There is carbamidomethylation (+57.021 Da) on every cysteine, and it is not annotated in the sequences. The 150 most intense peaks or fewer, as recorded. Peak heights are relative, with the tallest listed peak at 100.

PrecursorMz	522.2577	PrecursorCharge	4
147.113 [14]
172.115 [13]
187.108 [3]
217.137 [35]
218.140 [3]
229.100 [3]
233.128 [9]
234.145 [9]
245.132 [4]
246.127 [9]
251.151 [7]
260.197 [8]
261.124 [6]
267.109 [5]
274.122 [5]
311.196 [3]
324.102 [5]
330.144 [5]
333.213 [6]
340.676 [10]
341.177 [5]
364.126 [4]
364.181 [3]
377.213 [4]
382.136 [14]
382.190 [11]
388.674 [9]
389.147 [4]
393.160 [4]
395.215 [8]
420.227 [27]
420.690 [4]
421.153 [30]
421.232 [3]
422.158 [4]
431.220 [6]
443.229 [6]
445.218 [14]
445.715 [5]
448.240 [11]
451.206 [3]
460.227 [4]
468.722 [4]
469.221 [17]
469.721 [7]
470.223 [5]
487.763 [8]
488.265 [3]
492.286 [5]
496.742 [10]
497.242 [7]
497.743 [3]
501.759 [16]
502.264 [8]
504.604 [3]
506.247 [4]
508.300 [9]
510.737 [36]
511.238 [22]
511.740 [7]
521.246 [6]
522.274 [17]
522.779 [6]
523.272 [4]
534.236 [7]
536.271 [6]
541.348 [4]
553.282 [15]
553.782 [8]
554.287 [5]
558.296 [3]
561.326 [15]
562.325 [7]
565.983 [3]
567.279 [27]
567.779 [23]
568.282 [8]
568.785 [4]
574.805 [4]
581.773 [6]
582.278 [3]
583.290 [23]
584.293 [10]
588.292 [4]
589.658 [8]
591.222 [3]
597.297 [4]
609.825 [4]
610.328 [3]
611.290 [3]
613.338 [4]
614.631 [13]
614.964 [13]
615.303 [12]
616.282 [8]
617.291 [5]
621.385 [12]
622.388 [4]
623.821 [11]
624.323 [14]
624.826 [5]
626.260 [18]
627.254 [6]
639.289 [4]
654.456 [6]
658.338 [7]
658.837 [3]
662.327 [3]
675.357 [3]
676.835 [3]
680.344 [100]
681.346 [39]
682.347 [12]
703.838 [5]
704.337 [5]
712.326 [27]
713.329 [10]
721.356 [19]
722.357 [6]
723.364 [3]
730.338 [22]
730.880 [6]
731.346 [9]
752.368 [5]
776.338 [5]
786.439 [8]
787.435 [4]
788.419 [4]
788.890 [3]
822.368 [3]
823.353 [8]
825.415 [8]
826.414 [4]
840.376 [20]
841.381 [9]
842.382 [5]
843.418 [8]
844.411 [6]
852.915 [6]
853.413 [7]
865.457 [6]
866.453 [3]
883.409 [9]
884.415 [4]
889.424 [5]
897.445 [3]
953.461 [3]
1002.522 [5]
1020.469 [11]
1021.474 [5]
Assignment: MIHEDTRHLLCPYCLK
Probability correct: 99%
Explained intensity: 56%
Bonds covered: 12 of 15
Source protein: Pogo transposable element with ZNF domain (POGZ, Q7Z3K3)
Peak annotations: 680.34 is y5, 681.35 is y5 isotope, 510.74 is b8²⁺, 217.14 is a2, 421.15 is internal CPY, 567.28 is b9²⁺, 420.23 is y3, 583.29 is y4, 567.78 is b9²⁺ isotope, 511.24 is b8²⁺ isotope, 840.38 is y6, 626.26 is b5, 382.14 is internal HED, 147.11 is y1, 624.32 is b10²⁺ isotope, 614.96 is y14³⁺ isotope, 614.63 is y14³⁺, 615.30 is y14³⁺ 2nd isotope, 682.35 is y5 2nd isotope, 382.19 is b3, 1020.47 is b8, 623.82 is b10²⁺, 340.68 is y5²⁺, 584.29 is y4 isotope, 508.30 is internal TRHL, 841.38 is y6 isotope, 233.13 is internal PY-CO, 246.13 is internal LC-CO, 883.41 is b7, 395.22 is internal TRH, 568.28 is b9²⁺ 2nd isotope, 823.35 is y6-NH3, 260.20 is y2, 534.24 is internal LCPY, 251.15 is internal IH, 511.74 is b8²⁺ 2nd isotope, 853.41 is y13²⁺ isotope, 730.88 is y11²⁺, 261.12 is internal PY, 852.92 is y13²⁺, 704.34 is b11²⁺ isotope, 267.11 is internal HE, 1021.47 is b8 isotope, 274.12 is internal LC, 842.38 is y6 2nd isotope, 341.18 is y5²⁺ isotope, 703.84 is b11²⁺, 624.83 is b10²⁺ 2nd isotope, 752.37 is b12²⁺, 324.10 is internal YC, 422.16 is internal CPY isotope, 364.13 is internal HED-H2O, 884.42 is b7 isotope, 568.79 is b9²⁺ 3rd isotope, 420.69 is y6²⁺, 245.13 is b2, 468.72 is y7-NH3²⁺, 421.23 is y3 isotope, 953.46 is y7, 218.14 is a2 isotope, 364.18 is b3-H2O

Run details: The sample derives from Homo sapiens. Sample conditions: strain: U2OS; treatment: hydroxyurea; time: 24 h; extract: His10-SUMO-2 conjugate purification (denaturing). The digesting enzyme was trypsin. The method of fragmentation was HCD.